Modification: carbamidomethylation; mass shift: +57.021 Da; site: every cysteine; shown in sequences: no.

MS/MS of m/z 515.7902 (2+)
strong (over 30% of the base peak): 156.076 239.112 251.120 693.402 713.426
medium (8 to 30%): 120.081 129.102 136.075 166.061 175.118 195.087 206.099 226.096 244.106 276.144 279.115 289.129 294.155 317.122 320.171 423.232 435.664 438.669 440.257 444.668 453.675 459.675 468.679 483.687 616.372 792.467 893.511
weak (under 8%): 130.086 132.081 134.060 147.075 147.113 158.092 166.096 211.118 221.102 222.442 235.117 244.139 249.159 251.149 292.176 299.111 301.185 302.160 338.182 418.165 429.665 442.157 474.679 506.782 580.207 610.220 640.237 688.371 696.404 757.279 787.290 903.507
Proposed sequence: HTVPGVPPAR (prob. 99%)
PTMs: none | Formula: C46H75N15O12 | Mass error: -5.9 ppm | Bond coverage: 6 of 9 | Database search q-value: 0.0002 | Order not shown by the fragments: P4-V6, P8-A9
What each peak is: 693.402 y7+, 239.112 b2+, 175.118 y1+, 792.467 y8+, 423.232 y4-NH3+, 440.257 y4+, 893.511 y9+, 320.171 b3-H2O+, 221.102 b2-H2O+, 338.182 b3+, 688.371 b7+, 158.092 y1-NH3+, 506.782 p-H2O++, 211.118 a2+

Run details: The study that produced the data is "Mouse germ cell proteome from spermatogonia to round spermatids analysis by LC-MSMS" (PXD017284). The biological material was derived from Mus musculus. Digestion of the proteins employed trypsin. MS2 spectra: HCD, acquired on Q Exactive HF.